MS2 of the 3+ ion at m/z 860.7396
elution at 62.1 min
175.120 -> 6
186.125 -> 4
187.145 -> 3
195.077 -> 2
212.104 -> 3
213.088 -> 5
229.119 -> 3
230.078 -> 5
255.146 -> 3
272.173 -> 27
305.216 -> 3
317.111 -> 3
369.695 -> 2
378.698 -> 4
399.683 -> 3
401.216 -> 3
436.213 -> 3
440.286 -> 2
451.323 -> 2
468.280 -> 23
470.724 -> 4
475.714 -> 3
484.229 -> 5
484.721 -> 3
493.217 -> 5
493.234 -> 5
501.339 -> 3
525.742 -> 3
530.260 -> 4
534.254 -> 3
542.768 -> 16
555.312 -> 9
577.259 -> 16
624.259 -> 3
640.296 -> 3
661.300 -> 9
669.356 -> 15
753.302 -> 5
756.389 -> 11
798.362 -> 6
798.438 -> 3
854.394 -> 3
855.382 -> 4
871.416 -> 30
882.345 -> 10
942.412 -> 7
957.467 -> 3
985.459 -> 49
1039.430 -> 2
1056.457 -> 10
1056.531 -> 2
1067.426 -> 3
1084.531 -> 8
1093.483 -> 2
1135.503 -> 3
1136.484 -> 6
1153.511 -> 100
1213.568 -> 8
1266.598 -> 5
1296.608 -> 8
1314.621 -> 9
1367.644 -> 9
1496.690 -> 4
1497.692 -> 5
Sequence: (+304.21)-YSNSDNVETIPNSGHMEEPR (confidence 0.99)
Modifications: a TMTpro tag on the N-terminus; Monoisotopic mass: 2579.1883 Da; Protein's organism: Mus musculus; Residues whose order the peaks leave open: none
What each peak is: 175.120 -> y1, 272.173 -> y2, 401.216 -> y3, 530.260 -> y4, 661.300 -> y5, 798.362 -> y6, 399.683 -> y6^2+, 855.382 -> y7, 942.412 -> y8, 1056.457 -> y9, 1153.511 -> y10, 577.259 -> y10^2+, 1266.598 -> y11, 1367.644 -> y12, 1496.690 -> y13, 468.280 -> b1, 555.312 -> b2, 669.356 -> b3, 756.389 -> b4, 871.416 -> b5, 985.459 -> b6, 1084.531 -> b7, 1213.568 -> b8, 1314.621 -> b9, 255.146 -> y2-17, 1039.430 -> y9-17, 1135.503 -> y10-18, 1136.484 -> y10-17, 854.394 -> b5-17, 1296.608 -> b9-18, 440.286 -> a1, 957.467 -> a6, 1056.531 -> a7, 212.104 -> int. PN, 229.119 -> int. VE, 230.078 -> int. DN, 317.111 -> int. NSD, 493.217 -> int. PNSGH, 624.259 -> int. PNSGHM, 305.216 -> tag ion, 1497.692 -> y13 iso1

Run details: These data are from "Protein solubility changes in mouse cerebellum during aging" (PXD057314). Species sampled: Mus musculus. Experimental condition: run type: fraction series; material: cerebellum; fraction: 30. Proteins were subjected to digestion with trypsin. Fragmentation was carried out by HCD, with Orbitrap Exploris 480 as the instrument.